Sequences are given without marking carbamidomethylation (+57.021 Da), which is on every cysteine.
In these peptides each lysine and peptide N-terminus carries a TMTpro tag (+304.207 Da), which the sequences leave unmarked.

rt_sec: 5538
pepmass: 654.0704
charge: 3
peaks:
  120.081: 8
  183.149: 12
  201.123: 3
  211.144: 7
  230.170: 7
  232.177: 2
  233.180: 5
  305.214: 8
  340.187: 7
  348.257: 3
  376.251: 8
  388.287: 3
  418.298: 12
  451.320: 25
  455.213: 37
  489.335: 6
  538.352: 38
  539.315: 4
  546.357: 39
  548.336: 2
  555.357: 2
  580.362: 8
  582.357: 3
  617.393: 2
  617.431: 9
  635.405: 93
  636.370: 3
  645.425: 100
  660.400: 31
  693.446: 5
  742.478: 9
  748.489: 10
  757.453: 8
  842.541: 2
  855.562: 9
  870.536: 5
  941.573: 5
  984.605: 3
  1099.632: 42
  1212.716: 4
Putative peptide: IQVPIEDILPSK
Confidence: confident
Modified residues: only the fixed ones | Molecular formula: C78[13C]14H156N16[15N]4O25 | Error: -0.4 ppm | Backbone bonds with an ion: 11 of 11 | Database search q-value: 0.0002 | Neutral mass: 1959.189 Da | Order not fixed by the main ion series: none
Fragment ions: 183.149: int. PI-CO, 211.144: int. PI, 305.214: whole tag, 340.187: int. PIE, 418.298: b1, 451.320: y1, 455.213: int. PIED, 538.352: y2, 546.357: b2, 617.393: y3-H2O, 617.431: a3, 635.405: y3, 645.425: b3, 742.478: b4, 748.489: y4, 855.562: b5, 984.605: b6, 1099.632: b7, 1212.716: b8

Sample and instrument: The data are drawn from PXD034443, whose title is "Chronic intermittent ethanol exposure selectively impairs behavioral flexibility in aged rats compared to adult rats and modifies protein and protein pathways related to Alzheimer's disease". The sample was taken from Rattus norvegicus. Sample conditions: material: hippocampus; time: aged (70 weeks old at start); tmt mix: ethanol gavage and water gavage rats; fraction: 10. Digestion protease: trypsin. MS instrument: Q Exactive HF.